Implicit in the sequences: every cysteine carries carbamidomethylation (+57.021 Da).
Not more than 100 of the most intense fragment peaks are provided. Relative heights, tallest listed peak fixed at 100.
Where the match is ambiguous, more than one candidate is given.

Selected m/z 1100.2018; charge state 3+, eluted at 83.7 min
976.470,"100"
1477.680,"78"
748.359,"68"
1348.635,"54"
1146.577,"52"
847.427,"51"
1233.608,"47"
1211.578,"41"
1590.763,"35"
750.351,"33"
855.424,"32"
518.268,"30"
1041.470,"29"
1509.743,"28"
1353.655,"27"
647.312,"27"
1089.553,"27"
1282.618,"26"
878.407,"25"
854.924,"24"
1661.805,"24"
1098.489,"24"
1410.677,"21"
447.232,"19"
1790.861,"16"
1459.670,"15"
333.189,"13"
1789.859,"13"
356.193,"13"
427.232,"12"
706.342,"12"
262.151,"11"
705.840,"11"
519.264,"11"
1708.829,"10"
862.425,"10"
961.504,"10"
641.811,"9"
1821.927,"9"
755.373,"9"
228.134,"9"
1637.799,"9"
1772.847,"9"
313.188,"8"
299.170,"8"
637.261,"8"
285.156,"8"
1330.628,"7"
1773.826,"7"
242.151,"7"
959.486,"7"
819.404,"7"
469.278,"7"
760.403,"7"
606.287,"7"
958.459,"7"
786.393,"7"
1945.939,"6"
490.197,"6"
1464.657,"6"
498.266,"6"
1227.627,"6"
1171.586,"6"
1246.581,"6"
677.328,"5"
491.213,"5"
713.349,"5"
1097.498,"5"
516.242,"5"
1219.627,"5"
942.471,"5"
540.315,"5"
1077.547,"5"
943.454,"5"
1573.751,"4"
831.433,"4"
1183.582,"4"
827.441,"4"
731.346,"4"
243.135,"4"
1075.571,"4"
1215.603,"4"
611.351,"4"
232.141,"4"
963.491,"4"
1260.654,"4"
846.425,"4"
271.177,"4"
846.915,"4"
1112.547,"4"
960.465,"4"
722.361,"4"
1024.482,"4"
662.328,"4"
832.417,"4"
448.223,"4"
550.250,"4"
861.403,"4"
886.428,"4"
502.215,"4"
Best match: KMDDFIQYGIAAGVQAIEDSGIEVTEANASR (99%)
Formula: C141H224N38O51S | Theoretical neutral mass: 3297.5823 Da | Mass error: +0.4 ppm | Matched intensity: 85% | Taxon: Photorhabdus laumondii | Order not shown by the fragments: K1-D4, S30-R31
Matched peaks: [(262.151, "y2"), (333.189, "y3"), (447.232, "y4"), (518.268, "y5"), (647.312, "y6"), (748.359, "y7"), (847.427, "y8"), (976.470, "y9"), (1089.553, "y10"), (1146.577, "y11"), (1233.608, "y12"), (1348.635, "y13"), (1477.680, "y14"), (1590.763, "y15"), (1661.805, "y16"), (1789.859, "y17"), (1945.939, "y19"), (490.197, "b4"), (637.261, "b5"), (750.351, "b6"), (878.407, "b7"), (1041.470, "b8"), (1098.489, "b9"), (1211.578, "b10"), (606.287, "b10^2"), (1282.618, "b11"), (641.811, "b11^2"), (1353.655, "b12"), (677.328, "b12^2"), (1410.677, "b13"), (705.840, "b13^2"), (1509.743, "b14"), (755.373, "b14^2"), (1637.799, "b15"), (819.404, "b15^2"), (1708.829, "b16"), (854.924, "b16^2"), (1821.927, "b17"), (958.459, "y9-H2O"), (1215.603, "y12-H2O"), (1330.628, "y13-H2O"), (1459.670, "y14-H2O"), (1772.847, "y17-NH3"), (886.428, "y17-H2O^2"), (722.361, "a6"), (1183.582, "a10"), (228.134, "VQ internal"), (242.151, "IQ internal"), (243.135, "IE internal"), (285.156, "GVQ internal"), (299.170, "VQA internal"), (313.188, "QAI internal"), (356.193, "AGVQ internal"), (491.213, "DDFI internal"), (519.264, "y5+i"), (706.342, "b13^2+i"), (855.424, "b16^2+i"), (1773.826, "y17-NH3+i"), (1790.861, "y17+i")]

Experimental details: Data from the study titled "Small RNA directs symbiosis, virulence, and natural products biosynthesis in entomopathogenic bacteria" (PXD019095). Taxonomy: Photorhabdus laumondii. Cleavage enzyme: trypsin. Spectra from Q Exactive.